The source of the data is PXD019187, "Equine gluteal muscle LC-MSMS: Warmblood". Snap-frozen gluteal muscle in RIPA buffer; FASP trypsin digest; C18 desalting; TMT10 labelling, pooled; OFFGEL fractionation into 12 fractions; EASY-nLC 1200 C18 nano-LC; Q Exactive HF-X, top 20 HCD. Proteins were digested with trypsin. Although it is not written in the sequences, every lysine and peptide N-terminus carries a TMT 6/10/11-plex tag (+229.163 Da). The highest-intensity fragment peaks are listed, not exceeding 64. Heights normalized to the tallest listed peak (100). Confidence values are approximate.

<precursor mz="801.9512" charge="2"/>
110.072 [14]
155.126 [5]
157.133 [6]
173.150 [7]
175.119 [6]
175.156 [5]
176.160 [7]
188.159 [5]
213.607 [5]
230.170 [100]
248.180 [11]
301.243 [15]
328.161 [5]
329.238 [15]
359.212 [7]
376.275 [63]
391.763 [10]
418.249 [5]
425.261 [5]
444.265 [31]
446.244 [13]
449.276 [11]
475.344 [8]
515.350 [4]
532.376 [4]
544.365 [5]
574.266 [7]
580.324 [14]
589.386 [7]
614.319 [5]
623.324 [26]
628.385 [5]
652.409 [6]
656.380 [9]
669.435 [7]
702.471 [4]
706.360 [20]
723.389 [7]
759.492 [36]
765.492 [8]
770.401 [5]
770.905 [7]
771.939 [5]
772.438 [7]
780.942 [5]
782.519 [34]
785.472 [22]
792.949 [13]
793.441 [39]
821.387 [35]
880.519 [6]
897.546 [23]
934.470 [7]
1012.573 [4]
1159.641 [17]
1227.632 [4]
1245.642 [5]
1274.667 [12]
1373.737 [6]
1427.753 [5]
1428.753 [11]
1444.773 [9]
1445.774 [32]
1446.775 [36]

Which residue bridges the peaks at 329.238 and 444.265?
That is a gap of 115.027, so it matches aspartate (D) (residue mass 115.027).

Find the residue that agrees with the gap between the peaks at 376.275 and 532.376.
The spacing of 156.101 matches arginine (R), whose residue mass is 156.101.

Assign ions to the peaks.
y1 +K at 376.275 | y2 +R at 532.376 | y3 +H at 669.435 | y4 +I at 782.519 | y4^2 at 391.763 | y5 +D at 897.546 | y5^2 at 449.276 | y6 +D at 1012.573 | y7 +F at 1159.641 | y7^2 at 580.324 | y8 +D at 1274.667 | b1 +V at 329.238 | b2 +D at 444.265 | b4 +FD at 706.360 | b5 +D at 821.387 | b6 +I at 934.470 | b8 +HR at 1227.632 | b8^2 at 614.319 | y2-NH3 at 515.350 | y3-NH3 at 652.409 | y4-NH3 at 765.492 | y5-NH3 at 880.519 | a1 at 301.243 | parent-H2O^2 at 792.949 | parent-NH3^2 at 793.441 | imm. H at 110.072 | intact tag at 230.170

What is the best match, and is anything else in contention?
- VDFDDIHRK	0.99